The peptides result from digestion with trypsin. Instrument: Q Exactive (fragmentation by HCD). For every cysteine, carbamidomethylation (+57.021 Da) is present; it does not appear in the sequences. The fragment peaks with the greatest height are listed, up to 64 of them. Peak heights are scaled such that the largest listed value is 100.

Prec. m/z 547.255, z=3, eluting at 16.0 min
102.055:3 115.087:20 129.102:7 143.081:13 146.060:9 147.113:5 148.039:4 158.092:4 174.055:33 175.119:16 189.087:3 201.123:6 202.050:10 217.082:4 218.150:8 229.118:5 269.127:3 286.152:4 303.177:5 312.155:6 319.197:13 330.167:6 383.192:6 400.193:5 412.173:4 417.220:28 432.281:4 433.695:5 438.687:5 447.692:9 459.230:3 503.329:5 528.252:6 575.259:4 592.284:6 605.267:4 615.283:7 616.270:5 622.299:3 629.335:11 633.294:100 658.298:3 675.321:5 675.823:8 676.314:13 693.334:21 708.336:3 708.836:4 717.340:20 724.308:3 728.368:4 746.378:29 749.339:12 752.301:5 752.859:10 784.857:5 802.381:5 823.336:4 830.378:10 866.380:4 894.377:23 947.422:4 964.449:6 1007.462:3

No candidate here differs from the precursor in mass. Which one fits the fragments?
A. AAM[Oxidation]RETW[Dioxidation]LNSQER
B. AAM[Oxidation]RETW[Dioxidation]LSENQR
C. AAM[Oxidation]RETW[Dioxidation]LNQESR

It's B: AAM[Oxidation]RETW[Dioxidation]LSENQR.

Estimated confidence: fairly high
Peak identities: 175.119 y1; 303.177 y2; 417.220 y3; 633.294 y5; 746.378 y6; 964.449 y7; 675.823 y10²⁺; 749.339 y11²⁺; 784.857 y12²⁺; 143.081 b2; 575.259 b5; 676.314 b6; 894.377 b7; 447.692 b7²⁺; 1007.462 b8; 158.092 y1-NH3; 286.152 y2-NH3; 400.193 y3-NH3; 528.252 y4-H2O; 615.283 y5-H2O; 616.270 y5-NH3; 728.368 y6-H2O; 947.422 y7-NH3; 717.340 y11-CH4SO²⁺; 752.859 y12-CH4SO²⁺; 658.298 b6-H2O; 830.378 b7-CH4SO; 438.687 b7-H2O²⁺; 115.087 a2; 866.380 a7; 189.087 int. SE-CO; 201.123 int. LS; 217.082 int. SE; 312.155 int. LSE-H2O; 330.167 int. LSE; 605.267 int. RETW[Dioxidation]; 102.055 immonium E